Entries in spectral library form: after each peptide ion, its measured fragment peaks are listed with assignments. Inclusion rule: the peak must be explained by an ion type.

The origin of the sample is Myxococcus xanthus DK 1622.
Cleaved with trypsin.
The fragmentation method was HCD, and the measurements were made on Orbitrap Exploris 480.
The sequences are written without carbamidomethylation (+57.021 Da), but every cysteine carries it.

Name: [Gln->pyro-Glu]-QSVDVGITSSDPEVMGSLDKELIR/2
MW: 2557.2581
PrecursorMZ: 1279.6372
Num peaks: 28
288.203 4 y2
401.293 5 y3
413.166 23 b4
484.242 14 a5
512.234 23 b5
551.247 4 b6-H2O
569.257 62 b6
658.423 16 y5
682.340 25 b7
743.901 55 y13 2+
765.382 6 b8-H2O
773.453 7 y6
783.385 16 b8
852.417 5 b9-H2O
888.439 10 y16 2+
938.966 17 y17 2+
995.514 5 y18 2+
1024.030 20 y19 2+
1030.593 18 y9
1073.564 32 y20 2+
1161.625 19 y10
1260.706 9 y11
1270.621 16 parent-H2O 2+
1486.795 100 y13
1601.811 10 y14
1688.848 11 y15
1775.906 19 y16
1876.950 36 y17
ID confidence: firm